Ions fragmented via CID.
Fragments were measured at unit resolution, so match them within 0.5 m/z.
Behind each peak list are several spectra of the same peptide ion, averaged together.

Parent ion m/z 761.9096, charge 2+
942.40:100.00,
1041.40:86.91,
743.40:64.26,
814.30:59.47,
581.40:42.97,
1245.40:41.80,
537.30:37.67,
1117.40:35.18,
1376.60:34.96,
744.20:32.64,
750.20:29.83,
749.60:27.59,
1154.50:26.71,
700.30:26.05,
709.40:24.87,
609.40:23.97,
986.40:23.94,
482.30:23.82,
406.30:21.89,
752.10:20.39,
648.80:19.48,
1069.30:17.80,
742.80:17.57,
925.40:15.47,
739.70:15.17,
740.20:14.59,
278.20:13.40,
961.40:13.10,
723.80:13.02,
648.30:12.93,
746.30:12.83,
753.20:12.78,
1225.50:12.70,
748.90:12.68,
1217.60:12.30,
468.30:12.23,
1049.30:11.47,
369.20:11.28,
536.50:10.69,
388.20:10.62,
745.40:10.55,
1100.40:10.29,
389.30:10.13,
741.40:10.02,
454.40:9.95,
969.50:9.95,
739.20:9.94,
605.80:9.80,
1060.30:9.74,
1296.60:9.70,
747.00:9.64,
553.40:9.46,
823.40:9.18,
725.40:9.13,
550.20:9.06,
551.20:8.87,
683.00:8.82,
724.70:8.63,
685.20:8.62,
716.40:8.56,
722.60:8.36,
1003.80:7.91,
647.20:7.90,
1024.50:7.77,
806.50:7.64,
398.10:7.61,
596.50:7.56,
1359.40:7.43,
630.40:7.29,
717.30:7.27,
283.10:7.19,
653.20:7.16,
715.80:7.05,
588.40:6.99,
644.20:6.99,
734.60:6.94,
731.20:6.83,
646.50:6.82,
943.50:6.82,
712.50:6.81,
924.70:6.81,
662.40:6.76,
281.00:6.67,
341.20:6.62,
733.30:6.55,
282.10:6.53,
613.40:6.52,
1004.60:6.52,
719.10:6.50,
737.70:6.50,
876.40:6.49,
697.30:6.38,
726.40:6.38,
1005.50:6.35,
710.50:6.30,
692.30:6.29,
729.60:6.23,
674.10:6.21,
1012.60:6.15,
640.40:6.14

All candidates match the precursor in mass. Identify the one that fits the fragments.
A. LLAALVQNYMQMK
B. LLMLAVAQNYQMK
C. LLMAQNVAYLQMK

Choice A, LLAALVQNYMQMK. b and y ions with a match: 21 for A, 9 for B and 9 for C.

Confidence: 99%
Identified fragments: y7 at 942.40; y8 at 1041.40; y6 at 814.30; b6 at 581.40; y4 at 537.30; b12 at 1376.60; y9 at 1154.50; y5 at 700.30; b7 at 709.40; b9 at 986.40; b5 at 482.30; y3 at 406.30; y11^2 at 648.80; y2 at 278.20; y10 at 1225.50; a11 at 1217.60; b4 at 369.20; y3-H2O at 388.20; b9-NH3 at 969.50; y11 at 1296.60; a6 at 553.40; b8 at 823.40; y8-NH3 at 1024.50; b8-NH3 at 806.50; y7+i at 943.50; a4 at 341.20; y10^2 at 613.40; b7+i at 710.50; b7-NH3 at 692.30